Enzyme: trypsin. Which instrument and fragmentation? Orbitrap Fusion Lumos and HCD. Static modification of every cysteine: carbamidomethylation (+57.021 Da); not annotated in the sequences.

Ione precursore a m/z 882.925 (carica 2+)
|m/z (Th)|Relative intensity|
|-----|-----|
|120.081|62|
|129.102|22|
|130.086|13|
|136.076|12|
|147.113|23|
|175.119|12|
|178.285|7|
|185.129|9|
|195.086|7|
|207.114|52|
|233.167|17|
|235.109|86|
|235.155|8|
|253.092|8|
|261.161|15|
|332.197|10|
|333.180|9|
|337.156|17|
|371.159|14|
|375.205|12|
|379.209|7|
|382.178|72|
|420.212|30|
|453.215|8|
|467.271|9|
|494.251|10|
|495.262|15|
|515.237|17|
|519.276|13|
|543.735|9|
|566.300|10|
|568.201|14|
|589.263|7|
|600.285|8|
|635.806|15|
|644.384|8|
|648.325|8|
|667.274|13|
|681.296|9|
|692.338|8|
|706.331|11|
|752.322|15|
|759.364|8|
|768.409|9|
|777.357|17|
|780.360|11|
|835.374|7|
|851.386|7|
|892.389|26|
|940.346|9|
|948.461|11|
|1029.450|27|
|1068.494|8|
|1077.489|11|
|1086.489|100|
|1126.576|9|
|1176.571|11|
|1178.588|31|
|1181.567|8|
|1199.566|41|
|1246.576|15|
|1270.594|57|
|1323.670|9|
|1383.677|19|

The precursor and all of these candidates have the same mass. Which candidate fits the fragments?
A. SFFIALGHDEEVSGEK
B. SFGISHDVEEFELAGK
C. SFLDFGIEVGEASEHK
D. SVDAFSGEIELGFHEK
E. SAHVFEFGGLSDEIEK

Choose A, SFFIALGHDEEVSGEK. b and y ions matched in the spectrum: 22 for A, 2 for B, 2 for C, 1 for D and 1 for E.

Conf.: 0.99
Assigned peaks:
immonium F	120.081
y1-H2O	129.102
y1-NH3	130.086
y1	147.113
int IA	185.129
a2	207.114
int FI-CO	233.167
b2	235.109
int HD	253.092
int FI	261.161
int FIA	332.197
y3	333.180
int ALGH	379.209
b3	382.178
y4	420.212
a4	467.271
b4	495.262
y9^2	515.237
y5	519.276
y10^2	543.735
b5	566.300
y11^2	600.285
y12^2	635.806
y6	648.325
y13^2	692.338
y7-H2O	759.364
y7	777.357
y8	892.389
y9	1029.450
y10	1086.489
y11-H2O	1181.567
y11	1199.566
b11	1246.576
y12	1270.594
y13	1383.677